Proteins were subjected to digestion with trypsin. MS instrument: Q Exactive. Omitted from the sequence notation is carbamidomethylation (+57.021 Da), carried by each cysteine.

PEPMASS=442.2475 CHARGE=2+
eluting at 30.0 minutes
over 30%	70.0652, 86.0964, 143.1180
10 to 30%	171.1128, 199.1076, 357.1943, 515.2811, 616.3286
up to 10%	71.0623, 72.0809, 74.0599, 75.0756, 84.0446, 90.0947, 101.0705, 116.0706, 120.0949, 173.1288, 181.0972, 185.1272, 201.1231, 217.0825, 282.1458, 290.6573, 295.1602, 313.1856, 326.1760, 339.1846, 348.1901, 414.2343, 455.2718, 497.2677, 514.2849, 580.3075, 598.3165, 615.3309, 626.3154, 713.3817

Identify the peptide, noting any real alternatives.
GLPTTTQR(+10)
Reliability: 0.99

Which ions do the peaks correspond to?
70.0652: imm(P), 74.0599: imm(T), 84.0446: imm(Q-NH3), 86.0964: imm(L/I), 101.0705: imm(Q), 143.1180: a2, 171.1128: b2, 181.0972: int(PT-H2O), 185.1272: y1, 199.1076: int(PT), 313.1856: y2, 348.1901: y6-H2O²⁺, 357.1943: y6²⁺, 414.2343: y3, 497.2677: y4-H2O, 515.2811: y4, 598.3165: y5-H2O, 616.3286: y5, 713.3817: y6